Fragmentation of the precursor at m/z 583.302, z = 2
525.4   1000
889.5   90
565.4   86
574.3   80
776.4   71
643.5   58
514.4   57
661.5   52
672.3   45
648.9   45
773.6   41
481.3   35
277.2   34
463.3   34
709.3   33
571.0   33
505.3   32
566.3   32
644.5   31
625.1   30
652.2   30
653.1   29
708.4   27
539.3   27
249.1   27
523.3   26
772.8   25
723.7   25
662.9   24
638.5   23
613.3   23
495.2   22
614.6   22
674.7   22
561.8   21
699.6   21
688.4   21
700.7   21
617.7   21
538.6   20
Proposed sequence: YLIDFGANPR
Confidence: confident
Modified residues: none
Theoretical neutral mass: 1164.5928 Da
Explained intensity: 17%
Backbone bonds with an ion: 5 of 9
From protein: Phosphotriesterase-related protein (MHJ_0373, Q4A9W0)
Residues the ladder does not order: Y1-L2, A7-R10
Peaks accounted for: {"y8+": 889.5, "y7+": 776.4, "y5+": 514.4, "y6+": 661.5, "b2+": 277.2, "b6+": 709.3, "b4+": 505.3, "a2+": 249.1}

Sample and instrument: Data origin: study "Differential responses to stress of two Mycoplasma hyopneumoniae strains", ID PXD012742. Species in the dataset: Mesomycoplasma hyopneumoniae J and Mesomycoplasma hyopneumoniae 7448. Sample conditions: strain: 7448; treatment: control (no stress). Proteolysis: trypsin. Note that the data were acquired on LTQ Orbitrap Elite with CID fragmentation. Fragment tolerance: 0.5 m/z.